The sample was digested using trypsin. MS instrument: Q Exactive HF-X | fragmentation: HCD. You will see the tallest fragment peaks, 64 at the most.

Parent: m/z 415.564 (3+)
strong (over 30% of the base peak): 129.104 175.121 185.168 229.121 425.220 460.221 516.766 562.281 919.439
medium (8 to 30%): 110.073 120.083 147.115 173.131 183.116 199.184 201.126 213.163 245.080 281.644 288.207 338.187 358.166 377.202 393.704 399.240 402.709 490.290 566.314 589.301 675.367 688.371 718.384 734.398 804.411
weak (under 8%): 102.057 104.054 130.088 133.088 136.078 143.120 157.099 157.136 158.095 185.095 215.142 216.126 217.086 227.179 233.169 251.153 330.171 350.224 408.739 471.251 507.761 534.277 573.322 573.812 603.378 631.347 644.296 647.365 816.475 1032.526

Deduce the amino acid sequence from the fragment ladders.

A precursor at m/z 415.564 with charge 3+ means a neutral mass of 1243.670 Da.

y ions, from the C-terminus, starting at water plus a proton (19.018):
y1 175.121: +156.103 = R
y2 338.187: +163.066 = Y
y3 425.220: +87.033 = S
y4 562.281: +137.061 = H
y5 675.367: +113.086 = L/I
y6 804.411: +129.044 = E
y7 919.439: +115.028 = D
y8 1032.526: +113.087 = L/I
From the end of the y ladder to the whole peptide (MH+): 212.15 = a gap (could be L/I + V, in either order)

Together the steps give {212.15}LDELHSYR, with each open stretch written as its mass. Each L may be isoleucine.

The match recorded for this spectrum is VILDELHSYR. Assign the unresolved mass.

212.15 = VI (calculated 212.152)
Whole peptide: calculated 1243.656 Da, measured 1243.670.

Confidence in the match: firm
Annotated peaks: 102.057 imm(E); 110.073 imm(H); 136.078 imm(Y); 158.095 y1-NH3+; 175.121 y1+; 185.168 a2+; 199.184 internal-IL-CO; 201.126 internal-LD-CO; 213.163 b2+; 217.086 internal-DE-CO; 227.179 internal-IL; 229.121 internal-LD; 245.080 internal-DE; 251.153 internal-LH; 281.644 y4++; 338.187 y2+; 358.166 internal-LDE; 393.704 y6-H2O++; 402.709 y6++; 425.220 y3+; 460.221 y7++; 471.251 internal-ILDE; 507.761 y8-H2O++; 516.766 y8++; 562.281 y4+; 675.367 y5+; 804.411 y6+; 919.439 y7+; 1032.526 y8+